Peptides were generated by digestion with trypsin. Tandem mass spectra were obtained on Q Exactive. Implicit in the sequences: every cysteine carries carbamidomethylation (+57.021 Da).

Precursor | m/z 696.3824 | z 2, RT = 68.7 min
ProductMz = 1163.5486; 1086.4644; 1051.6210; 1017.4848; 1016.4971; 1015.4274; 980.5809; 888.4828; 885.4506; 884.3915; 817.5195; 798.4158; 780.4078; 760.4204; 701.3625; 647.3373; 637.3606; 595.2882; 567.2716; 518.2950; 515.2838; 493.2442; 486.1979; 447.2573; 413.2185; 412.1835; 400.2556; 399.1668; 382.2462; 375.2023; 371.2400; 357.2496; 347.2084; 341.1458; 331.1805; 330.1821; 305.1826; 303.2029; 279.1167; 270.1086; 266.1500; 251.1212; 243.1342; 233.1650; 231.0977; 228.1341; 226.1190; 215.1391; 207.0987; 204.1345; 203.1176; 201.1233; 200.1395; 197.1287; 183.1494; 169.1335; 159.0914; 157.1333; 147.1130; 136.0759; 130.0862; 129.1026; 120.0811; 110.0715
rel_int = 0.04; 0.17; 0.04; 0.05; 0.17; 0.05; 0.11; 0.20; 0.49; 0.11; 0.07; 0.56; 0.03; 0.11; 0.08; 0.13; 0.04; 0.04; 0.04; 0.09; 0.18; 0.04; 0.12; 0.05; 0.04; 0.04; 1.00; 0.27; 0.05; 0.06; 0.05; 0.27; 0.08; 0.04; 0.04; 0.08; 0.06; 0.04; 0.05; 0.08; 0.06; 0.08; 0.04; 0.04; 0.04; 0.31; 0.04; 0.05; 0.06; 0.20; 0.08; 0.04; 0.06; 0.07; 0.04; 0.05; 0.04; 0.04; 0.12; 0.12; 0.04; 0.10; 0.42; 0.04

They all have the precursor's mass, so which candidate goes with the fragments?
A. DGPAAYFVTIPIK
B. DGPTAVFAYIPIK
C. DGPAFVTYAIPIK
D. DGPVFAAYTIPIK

A (DGPAAYFVTIPIK).

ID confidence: 99%
Fragment assignments:
400.2556  y7-18^2
120.0811  Imm-F
357.2496  y3
136.0759  Imm-Y
147.1130  y1
980.5809  y8
129.1026  y1-18
270.1086  b3
817.5195  y7
412.1835  b5
130.0862  y1-17
341.1458  b4
226.1190  GPA internal
1051.6210  y9
Another precursor seems to contribute: GGLFMSPWDPVGK (2+), giving y2 204.1345, b3 228.1341, y3 303.2029, b4 375.2023, y5 515.2838, y6 701.3625, y7 798.4158, y8 885.4506, y10 1163.5486